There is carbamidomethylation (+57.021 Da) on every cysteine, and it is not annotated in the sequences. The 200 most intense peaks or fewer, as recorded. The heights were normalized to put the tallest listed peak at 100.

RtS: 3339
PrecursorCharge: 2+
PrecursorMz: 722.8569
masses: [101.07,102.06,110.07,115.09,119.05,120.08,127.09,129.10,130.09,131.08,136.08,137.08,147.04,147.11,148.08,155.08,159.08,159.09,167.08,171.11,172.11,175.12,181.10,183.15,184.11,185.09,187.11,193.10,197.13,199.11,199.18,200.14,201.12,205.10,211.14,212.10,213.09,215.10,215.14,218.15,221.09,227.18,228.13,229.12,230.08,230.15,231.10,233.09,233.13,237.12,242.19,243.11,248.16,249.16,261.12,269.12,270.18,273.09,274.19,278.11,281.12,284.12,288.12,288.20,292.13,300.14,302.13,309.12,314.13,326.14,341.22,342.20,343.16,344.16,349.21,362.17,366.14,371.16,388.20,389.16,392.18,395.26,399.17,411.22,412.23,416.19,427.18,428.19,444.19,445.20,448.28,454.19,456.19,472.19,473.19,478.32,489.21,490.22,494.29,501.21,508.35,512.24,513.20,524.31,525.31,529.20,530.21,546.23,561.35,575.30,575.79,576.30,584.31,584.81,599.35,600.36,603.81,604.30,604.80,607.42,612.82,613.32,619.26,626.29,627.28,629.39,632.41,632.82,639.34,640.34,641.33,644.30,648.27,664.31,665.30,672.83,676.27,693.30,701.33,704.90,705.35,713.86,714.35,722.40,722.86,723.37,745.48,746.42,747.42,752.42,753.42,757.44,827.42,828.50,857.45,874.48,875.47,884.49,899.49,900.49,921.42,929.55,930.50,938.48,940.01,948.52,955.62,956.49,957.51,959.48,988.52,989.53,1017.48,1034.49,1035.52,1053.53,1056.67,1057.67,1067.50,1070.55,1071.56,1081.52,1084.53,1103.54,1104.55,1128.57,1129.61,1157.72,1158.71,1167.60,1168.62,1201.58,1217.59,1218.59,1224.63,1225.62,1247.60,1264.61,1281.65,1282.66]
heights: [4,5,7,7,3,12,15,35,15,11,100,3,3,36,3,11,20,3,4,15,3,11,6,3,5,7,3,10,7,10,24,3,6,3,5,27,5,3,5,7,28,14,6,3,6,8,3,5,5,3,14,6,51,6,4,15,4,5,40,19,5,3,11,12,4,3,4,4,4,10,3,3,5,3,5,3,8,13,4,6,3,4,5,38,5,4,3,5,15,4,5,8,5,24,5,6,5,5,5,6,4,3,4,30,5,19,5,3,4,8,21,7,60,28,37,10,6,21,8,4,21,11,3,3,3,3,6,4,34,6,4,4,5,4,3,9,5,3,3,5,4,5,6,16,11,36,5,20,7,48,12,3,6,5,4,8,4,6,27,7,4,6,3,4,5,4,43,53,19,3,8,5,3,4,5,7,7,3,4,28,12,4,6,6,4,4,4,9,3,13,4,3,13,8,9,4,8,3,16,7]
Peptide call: YGGPNGFLDLYTK (0.99)
Precursor mass error: -2.9 ppm | Cleavages seen: 12 of 12 | Protein: Glycoside hydrolase family protein 48 (PSYICH_LOCUS14187, A0A9P0DCZ3) | Position in protein: 215-227 | Precursor neutral mass: 1443.699 Da
Peaks accounted for: immonium Y at 136.08, y10++ at 584.31, y2+ at 248.16, y6+ at 752.42, y3+ at 411.22, y1+ at 147.11, y1-H2O+ at 129.10, y5+ at 639.34, y4+ at 524.31, b2+ at 221.09, y9+ at 1070.55, y10++ iso1 at 584.81, int PN at 212.10, y7+ at 899.49, y10-NH3++ at 575.79, y11++ at 612.82, y11-NH3++ at 604.30, b6-NH3+ at 529.20, b3+ at 278.11, y12+ at 1281.65, int GP-CO at 127.09, y1-NH3+ at 130.09, int GPN at 269.12, y10+ at 1167.60, y9+ iso1 at 1071.56, y6+ iso1 at 753.42, immonium F at 120.08, y11++ iso1 at 613.32, int GP at 155.08, p++ at 722.86, int GGPN at 326.14, a2+ at 193.10, y11+ at 1224.63, y11-NH3++ iso1 at 604.80, y2-H2O+ at 230.15, y10-H2O++ at 575.30, y7+ iso1 at 900.49, y10-NH3++ iso1 at 576.30, y12+ iso1 at 1282.66, y9-NH3+ at 1053.53, y11-H2O++ at 603.81, p-NH3++ at 714.35, y5+ iso1 at 640.34, int LD-CO at 201.12, y2+ iso1 at 249.16, p-H2O++ at 713.86, b6-NH3+ iso1 at 530.21, int PN-CO at 184.11, b5+ at 489.21, y3+ iso1 at 412.23, y4+ iso1 at 525.31, b7-NH3+ at 676.27, y12++ at 641.33, y11+ iso1 at 1225.62, b9+ at 921.42, int PNGFLD at 644.30, y12-NH3++ at 632.82, int PNGF at 416.19, b10+ at 1034.49, int LD at 229.12, a7+ at 665.30, y12-NH3+ at 1264.61, int LDL at 342.20, b6+ at 546.23, immonium Y iso1 at 137.08, b7+ at 693.30, int GF at 205.10, int DLY at 392.18
Probable co-eluting peptide: LLNDNQFPLDVR (2+, m/z 722.38): y1+ at 175.12, b2+ at 227.18, y2+ at 274.19, b3+ at 341.22, y5+ at 599.35, y6+ at 746.42, y7+ at 874.48, y8+ at 988.52, y9+ at 1103.54, y10+ at 1217.59

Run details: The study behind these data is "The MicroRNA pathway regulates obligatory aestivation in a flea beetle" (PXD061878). Biological source: Psylliodes chrysocephalus. Sample details: material: whole body, adult females (pool of 4). Enzymatic digestion was performed using trypsin. Acquisition details: instrument Q Exactive, fragmentation HCD.